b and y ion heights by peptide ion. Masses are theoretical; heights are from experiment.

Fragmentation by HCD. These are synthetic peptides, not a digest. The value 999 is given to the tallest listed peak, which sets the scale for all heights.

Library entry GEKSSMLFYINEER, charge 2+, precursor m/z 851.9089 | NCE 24
175.1190 140 y1
187.0713 20 b2
304.1616 150 y2
315.1663 140 b3
402.1983 230 b4
433.2041 30 y3
489.2303 150 b5
547.2471 380 y4
620.2708 350 b6
660.3311 380 y5
733.3549 509 b7
758.8768 749 y12^2+
823.3945 789 y6
880.4233 410 b8
970.4629 999 y7
1043.4867 190 b9
1083.5470 679 y8
1156.5707 180 b10
1214.5874 200 y9
1270.6136 40 b11
1301.6195 330 y10
1388.6515 470 y11

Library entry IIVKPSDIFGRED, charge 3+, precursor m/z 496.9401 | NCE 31
227.1754 280 b2
312.1428 240 y5^2+
326.2438 50 b3
377.2289 50 b7^2+
419.1885 50 y3
433.7709 20 b8^2+
454.3388 20 b4
476.2100 859 y4
518.2407 500 y9^2+
582.2882 380 y10^2+
623.2784 999 y5
631.8224 240 y11^2+
688.3644 210 y12^2+
736.3624 110 y6
753.4505 470 b7
851.3893 60 y7
866.5346 140 b8
938.4214 70 y8
1035.4741 849 y9
1163.5691 20 y10

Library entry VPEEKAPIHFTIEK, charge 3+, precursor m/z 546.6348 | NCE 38
147.1128 999 y1
197.1284 265 b2
276.1554 642 y2
326.1711 92 b3
376.2029 20 b7^2+
387.7109 622 y6^2+
389.2395 316 y3
444.2529 41 y7^2+
455.2137 31 b4
490.2871 571 y4
492.7793 296 y8^2+
501.2744 71 b9^2+
528.2979 224 y9^2+
574.8086 82 b10^2+
583.3086 41 b5
592.3453 184 y10^2+
625.3324 92 b11^2+
637.3555 897 y5
654.3457 82 b6
656.8666 184 y11^2+
721.3879 204 y12^2+
751.3985 31 b7
769.9143 112 y13^2+
774.4145 642 y6
864.4825 51 b8
887.4985 112 y7
984.5513 846 y8
1001.5414 31 b9
1055.5884 408 y9
1148.6099 61 b10
1183.6833 71 y10
1312.7260 41 y11